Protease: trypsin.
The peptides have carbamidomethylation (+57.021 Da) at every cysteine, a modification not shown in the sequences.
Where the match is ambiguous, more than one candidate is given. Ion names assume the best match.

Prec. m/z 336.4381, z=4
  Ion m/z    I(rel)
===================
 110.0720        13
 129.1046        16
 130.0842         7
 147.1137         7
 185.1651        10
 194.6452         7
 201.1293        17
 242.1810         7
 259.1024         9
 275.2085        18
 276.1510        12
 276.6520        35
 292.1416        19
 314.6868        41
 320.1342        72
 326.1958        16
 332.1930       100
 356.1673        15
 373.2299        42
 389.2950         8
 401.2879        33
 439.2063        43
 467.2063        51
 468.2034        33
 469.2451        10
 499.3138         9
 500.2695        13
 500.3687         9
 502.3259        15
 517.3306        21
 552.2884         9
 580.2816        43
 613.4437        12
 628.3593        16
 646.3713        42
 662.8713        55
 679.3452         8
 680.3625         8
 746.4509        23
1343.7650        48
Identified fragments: 147.1137 = y1 +K | 275.2085 = y2 +K | 194.6452 = y3(2+) +L | 517.3306 = y4 +E | 646.3713 = y5 +E | 373.2299 = y6(2+) +V | 129.1046 = y1-H2O | 130.0842 = y1-NH3 | 499.3138 = y4-H2O | 628.3593 = y5-H2O | 314.6868 = y5-H2O(2+) | 320.1342 = b3-H2O | 467.2063 = b4-H2O | 580.2816 = b5-H2O | 679.3452 = b6-H2O | 332.1930 = precursor-NH3(4+) | 242.1810 = internal-LK | 356.1673 = internal-AHF | 500.2695 = internal-EELK | 110.0720 = immonium H | 468.2034 = b4-H2O M+1
Putative peptide: EAHFLVEELKK
Probability correct: 0.99
Elemental formula: C62H99N15O18 | Calculated mass: 1341.7293 Da | Explained intensity: 60% | Precursor neutral mass: 1341.723 Da | Order not shown by the fragments: E1-L5